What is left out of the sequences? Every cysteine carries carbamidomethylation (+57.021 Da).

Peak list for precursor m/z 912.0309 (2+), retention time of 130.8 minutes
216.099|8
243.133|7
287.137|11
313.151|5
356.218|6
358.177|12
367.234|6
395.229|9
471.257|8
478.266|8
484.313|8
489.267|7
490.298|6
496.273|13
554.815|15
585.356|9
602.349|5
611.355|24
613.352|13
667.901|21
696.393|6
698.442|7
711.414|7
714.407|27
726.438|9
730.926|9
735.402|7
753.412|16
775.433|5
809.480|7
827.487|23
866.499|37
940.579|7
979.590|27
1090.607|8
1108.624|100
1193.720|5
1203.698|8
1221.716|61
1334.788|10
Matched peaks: internal SGA at 216.099, internal EL at 243.133, internal SGAA at 287.137, internal ELI at 356.218, a4 at 367.234, b4 at 395.229, y6-H2O at 471.257, b5-H2O at 478.266, internal KELI at 484.313, y6 at 489.267, b9^2 at 490.298, b5 at 496.273, b10^2 at 554.815, y7 at 602.349, b11^2 at 611.355, b12^2 at 667.901, b13^2 at 711.414, b14-H2O^2 at 730.926, b7-H2O at 735.402, b7 at 753.412, b15^2 at 775.433, b8 at 866.499, b9 at 979.590, b10-H2O at 1090.607, b10 at 1108.624, a11 at 1193.720, b11-H2O at 1203.698, b11 at 1221.716, b12 at 1334.788
Candidate: (-17.03)-QAVITKELIEIISGAAAL
Certainty: confident, 99%
Elemental formula: C83H143N19O26
Share of listed intensity explained: 79%
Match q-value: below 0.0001
Observed mass: 1822.047 Da
Stretches of unproven order: Q1-I4, K6-E7, G14-A15, A16-L18

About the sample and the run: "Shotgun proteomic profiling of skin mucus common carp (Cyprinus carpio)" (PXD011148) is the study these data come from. The origin of the sample is Cyprinus carpio. The digesting enzyme was trypsin. Instrument used: TripleTOF 5600.